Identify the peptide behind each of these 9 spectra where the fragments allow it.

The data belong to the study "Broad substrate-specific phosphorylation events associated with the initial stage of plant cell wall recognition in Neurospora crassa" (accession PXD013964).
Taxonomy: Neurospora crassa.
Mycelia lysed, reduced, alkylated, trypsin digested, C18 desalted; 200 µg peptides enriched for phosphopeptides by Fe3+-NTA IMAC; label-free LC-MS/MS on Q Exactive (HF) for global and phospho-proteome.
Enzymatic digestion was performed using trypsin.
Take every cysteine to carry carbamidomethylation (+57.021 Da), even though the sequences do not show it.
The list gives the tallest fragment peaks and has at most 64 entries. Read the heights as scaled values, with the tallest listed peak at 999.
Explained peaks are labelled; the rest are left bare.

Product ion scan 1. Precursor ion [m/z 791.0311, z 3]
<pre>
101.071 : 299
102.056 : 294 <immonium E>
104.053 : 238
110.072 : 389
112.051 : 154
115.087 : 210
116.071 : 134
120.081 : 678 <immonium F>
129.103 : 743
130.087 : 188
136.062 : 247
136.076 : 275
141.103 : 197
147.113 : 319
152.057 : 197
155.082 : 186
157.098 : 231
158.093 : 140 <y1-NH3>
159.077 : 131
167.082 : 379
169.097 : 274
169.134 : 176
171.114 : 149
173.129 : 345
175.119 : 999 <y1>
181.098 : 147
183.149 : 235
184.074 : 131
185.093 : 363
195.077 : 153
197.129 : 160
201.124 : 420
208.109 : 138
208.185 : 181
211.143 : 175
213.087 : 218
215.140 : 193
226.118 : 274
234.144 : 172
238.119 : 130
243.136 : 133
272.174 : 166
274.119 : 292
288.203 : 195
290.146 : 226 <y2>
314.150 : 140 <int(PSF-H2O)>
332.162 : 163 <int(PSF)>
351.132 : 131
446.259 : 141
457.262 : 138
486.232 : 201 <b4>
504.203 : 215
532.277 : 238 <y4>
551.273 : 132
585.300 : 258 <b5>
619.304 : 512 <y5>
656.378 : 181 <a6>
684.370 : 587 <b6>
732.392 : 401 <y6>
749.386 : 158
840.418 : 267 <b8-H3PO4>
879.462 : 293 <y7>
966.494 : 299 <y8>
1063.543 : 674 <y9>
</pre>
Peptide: AREEVVSS(+79.97)PDGTPSFISIEDR [0.60]; AREEVVS(+79.97)SPDGTPSFISIEDR [0.30]; AREEVVSSPDGT(+79.97)PSFISIEDR [0.05]

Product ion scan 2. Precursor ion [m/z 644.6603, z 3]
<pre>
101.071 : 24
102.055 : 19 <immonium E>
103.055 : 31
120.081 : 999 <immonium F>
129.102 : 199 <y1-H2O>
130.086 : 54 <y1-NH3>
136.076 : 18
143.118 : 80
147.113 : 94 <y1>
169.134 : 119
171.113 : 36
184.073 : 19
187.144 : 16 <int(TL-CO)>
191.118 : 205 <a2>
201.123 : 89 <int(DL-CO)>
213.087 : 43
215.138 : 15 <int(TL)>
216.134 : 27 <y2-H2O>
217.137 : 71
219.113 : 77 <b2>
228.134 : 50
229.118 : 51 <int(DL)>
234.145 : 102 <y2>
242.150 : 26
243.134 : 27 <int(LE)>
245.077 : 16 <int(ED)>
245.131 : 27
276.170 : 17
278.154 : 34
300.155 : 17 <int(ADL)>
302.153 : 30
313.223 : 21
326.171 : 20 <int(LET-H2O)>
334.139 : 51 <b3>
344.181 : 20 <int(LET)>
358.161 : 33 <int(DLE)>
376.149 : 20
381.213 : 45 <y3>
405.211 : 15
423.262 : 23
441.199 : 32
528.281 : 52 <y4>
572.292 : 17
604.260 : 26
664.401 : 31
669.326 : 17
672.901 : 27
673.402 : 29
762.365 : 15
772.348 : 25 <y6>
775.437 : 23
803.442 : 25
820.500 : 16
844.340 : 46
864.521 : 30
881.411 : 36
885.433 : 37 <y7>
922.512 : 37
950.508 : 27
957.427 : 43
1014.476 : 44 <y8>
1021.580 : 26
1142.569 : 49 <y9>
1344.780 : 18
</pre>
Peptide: FADLETLKEIEDFFSK [0.99]

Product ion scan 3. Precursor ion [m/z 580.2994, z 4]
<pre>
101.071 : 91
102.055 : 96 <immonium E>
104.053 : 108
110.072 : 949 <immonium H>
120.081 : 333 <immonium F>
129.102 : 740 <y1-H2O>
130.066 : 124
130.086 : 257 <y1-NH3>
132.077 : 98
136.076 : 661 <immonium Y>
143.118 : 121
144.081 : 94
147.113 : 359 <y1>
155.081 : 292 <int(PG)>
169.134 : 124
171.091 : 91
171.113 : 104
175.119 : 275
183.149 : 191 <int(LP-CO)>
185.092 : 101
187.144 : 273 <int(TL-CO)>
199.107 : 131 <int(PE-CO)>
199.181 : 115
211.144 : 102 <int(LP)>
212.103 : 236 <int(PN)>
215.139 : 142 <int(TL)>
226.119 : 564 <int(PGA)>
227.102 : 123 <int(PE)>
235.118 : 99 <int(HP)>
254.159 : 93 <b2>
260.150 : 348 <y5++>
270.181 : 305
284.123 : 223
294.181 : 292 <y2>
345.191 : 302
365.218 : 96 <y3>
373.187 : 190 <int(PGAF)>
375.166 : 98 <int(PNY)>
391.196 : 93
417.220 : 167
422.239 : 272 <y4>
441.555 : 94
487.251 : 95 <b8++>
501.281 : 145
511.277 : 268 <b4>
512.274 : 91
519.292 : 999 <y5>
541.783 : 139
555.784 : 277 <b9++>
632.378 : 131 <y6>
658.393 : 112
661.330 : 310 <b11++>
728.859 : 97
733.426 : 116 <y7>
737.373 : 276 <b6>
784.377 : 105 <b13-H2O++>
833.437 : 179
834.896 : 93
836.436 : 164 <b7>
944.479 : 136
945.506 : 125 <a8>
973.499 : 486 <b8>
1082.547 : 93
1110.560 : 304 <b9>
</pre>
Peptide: RPWAPEVHHPNYTTLPGAFK [0.99]

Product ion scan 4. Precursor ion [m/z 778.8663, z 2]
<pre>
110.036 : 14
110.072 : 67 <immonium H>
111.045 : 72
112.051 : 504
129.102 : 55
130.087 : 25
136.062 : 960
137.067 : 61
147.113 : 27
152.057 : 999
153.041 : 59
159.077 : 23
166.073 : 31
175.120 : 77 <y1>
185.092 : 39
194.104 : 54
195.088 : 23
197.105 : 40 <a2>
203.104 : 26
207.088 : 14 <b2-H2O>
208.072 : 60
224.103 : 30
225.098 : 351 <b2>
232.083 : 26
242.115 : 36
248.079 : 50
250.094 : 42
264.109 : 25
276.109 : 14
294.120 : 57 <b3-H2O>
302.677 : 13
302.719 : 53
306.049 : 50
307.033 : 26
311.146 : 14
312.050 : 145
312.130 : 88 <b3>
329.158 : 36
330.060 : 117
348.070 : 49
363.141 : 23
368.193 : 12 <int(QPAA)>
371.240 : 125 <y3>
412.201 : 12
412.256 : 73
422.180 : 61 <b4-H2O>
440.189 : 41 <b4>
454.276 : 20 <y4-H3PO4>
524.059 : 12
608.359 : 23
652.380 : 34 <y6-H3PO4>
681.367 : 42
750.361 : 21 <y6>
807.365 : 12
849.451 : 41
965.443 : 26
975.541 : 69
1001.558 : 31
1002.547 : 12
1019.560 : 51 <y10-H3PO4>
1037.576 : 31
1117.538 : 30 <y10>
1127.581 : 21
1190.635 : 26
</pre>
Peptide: SHSQPAAQPTT(+79.97)PVR [0.90]; SHSQPAAQPT(+79.97)TPVR [0.05]

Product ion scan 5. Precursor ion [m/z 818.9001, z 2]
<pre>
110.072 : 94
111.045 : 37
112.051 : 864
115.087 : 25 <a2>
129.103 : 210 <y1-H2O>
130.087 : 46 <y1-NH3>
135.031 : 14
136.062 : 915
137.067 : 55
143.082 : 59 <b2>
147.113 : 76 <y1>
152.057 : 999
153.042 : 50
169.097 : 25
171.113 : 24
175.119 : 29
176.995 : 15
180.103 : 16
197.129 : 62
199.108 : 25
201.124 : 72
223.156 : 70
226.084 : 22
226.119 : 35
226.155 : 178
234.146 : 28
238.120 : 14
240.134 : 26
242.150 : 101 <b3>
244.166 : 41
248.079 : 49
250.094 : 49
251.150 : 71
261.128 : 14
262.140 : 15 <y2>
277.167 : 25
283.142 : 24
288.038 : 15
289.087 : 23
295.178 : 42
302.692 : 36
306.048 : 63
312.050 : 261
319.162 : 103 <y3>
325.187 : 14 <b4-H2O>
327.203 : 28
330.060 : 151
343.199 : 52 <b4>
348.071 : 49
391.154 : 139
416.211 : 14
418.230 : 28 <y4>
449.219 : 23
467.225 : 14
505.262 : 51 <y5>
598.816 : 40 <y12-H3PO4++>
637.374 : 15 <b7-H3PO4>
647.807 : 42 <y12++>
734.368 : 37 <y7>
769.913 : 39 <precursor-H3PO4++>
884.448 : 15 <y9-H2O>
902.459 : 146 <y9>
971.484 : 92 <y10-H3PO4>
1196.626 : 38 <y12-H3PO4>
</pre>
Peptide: AAVTPKS(+79.97)PATQSVGDK [0.99]

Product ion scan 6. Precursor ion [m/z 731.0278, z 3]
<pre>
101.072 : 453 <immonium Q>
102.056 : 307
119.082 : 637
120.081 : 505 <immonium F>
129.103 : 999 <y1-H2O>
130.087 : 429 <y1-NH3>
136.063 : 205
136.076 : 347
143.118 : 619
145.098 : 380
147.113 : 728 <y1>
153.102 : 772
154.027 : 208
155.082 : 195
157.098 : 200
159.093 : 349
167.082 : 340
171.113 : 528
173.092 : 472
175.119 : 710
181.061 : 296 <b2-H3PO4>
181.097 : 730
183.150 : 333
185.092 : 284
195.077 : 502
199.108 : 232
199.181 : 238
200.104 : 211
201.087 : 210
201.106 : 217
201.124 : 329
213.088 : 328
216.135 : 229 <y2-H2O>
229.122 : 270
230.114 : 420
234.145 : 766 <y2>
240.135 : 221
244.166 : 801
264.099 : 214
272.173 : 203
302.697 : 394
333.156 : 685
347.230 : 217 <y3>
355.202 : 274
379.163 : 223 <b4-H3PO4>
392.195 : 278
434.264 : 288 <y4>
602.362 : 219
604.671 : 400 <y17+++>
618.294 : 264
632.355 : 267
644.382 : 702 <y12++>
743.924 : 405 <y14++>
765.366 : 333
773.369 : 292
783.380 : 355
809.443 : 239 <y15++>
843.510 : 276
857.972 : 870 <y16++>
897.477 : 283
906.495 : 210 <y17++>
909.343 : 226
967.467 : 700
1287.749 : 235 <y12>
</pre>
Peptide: (-17.03)-QS(+79.97)TPPMAQPTRPVFGVSLSK [0.60]; (-17.03)-QST(+79.97)PPMAQPTRPVFGVSLSK [0.35]

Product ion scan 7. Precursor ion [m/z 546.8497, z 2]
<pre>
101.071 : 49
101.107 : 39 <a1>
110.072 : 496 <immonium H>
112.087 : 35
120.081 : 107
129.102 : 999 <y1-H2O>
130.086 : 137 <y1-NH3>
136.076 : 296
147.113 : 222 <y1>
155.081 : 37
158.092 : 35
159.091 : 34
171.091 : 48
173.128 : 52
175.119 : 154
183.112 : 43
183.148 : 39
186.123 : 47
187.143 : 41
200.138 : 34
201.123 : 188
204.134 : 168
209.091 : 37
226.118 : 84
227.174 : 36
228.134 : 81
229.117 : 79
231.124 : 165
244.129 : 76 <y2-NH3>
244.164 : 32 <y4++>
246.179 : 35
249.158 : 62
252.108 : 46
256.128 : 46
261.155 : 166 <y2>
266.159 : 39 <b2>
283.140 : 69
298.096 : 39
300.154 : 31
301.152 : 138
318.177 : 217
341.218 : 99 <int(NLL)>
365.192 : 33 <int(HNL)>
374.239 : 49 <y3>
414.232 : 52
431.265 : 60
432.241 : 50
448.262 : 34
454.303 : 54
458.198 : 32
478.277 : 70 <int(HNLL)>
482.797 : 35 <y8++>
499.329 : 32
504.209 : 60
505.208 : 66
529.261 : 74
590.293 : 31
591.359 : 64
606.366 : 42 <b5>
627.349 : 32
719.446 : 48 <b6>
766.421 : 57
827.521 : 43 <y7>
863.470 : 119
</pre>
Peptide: KHNLLLINK [0.99]

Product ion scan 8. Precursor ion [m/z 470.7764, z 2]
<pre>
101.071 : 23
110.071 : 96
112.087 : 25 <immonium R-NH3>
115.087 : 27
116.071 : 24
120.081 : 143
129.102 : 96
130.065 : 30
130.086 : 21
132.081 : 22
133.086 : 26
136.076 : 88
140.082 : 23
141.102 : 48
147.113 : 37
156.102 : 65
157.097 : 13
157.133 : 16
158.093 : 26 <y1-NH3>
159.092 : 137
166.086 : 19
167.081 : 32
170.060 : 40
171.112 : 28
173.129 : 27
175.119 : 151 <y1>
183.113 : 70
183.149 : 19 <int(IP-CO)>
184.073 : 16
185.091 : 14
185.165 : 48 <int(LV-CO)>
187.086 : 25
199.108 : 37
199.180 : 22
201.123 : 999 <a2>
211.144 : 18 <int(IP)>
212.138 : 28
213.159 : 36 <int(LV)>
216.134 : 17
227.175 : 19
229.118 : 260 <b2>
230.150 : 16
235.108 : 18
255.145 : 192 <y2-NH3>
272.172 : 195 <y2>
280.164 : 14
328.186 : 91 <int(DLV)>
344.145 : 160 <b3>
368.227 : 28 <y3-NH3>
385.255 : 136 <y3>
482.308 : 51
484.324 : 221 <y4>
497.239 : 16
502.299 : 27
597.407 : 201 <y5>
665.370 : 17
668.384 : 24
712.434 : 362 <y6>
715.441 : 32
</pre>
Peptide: DIDLVIPR [0.99]

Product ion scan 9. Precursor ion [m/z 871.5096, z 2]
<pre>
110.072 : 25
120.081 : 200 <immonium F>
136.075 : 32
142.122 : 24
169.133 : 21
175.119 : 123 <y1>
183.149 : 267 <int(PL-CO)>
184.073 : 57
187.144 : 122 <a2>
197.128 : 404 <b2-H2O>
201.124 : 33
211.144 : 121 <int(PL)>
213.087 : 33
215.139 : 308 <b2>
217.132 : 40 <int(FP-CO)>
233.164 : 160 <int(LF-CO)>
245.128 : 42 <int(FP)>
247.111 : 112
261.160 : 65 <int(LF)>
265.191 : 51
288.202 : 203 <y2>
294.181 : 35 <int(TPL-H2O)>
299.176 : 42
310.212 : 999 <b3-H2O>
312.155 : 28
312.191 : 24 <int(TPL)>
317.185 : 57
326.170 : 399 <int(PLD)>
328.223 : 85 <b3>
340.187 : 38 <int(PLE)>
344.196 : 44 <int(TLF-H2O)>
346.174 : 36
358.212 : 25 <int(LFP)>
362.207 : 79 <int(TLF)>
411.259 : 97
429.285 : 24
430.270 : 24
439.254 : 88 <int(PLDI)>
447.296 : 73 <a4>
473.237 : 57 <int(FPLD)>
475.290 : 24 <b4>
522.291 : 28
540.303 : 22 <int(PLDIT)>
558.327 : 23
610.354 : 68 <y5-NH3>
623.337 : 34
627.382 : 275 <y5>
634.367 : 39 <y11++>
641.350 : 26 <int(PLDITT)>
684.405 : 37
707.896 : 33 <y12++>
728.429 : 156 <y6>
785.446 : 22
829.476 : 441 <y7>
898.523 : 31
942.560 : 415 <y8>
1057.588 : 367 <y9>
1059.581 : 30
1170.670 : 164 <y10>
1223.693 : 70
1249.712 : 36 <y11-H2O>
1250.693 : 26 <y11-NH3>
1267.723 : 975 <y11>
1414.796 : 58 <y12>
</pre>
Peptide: LTLFPLDITTPLELR [0.99]